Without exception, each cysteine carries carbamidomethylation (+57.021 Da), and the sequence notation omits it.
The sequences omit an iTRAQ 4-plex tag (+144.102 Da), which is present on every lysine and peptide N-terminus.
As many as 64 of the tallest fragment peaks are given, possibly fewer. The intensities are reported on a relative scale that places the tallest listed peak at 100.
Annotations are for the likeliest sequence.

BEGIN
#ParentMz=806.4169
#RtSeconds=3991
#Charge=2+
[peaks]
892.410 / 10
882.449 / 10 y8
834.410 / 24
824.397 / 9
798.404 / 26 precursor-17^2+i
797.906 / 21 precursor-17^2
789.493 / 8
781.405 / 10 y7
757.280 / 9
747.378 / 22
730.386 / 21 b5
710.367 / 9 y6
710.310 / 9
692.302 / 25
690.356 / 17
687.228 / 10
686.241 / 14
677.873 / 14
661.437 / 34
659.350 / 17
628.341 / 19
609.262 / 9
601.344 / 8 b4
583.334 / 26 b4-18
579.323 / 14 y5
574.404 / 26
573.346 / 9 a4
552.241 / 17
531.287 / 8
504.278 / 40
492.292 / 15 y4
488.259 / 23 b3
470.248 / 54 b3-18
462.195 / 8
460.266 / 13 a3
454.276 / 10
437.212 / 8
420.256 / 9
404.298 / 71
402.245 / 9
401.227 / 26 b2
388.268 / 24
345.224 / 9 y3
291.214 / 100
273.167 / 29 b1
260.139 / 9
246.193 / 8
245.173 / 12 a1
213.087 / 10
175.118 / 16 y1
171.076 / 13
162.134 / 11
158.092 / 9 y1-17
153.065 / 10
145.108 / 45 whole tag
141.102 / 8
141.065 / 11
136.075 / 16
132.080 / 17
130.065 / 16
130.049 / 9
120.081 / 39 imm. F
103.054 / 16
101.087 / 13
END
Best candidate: QQSLETAMSFVAR - confident, 99%
Modified residues: only the fixed ones
Share of listed intensity explained: 37%
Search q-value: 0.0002
From protein: Collagen alpha-3(VI) chain (COL6A3, P12111)
Location: 2484-2496
Protein's organism: Homo sapiens
Precursor neutral mass: 1610.819 Da

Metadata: The sample material stems from Homo sapiens. Conditions of this sample: material: brain vessel tissue; groups in itraq mix: control and three intracranial aneurysm subgroups (pooled). Enzymatic digestion was performed using trypsin. The instrument in this experiment was LTQ Orbitrap; ions were fragmented by HCD.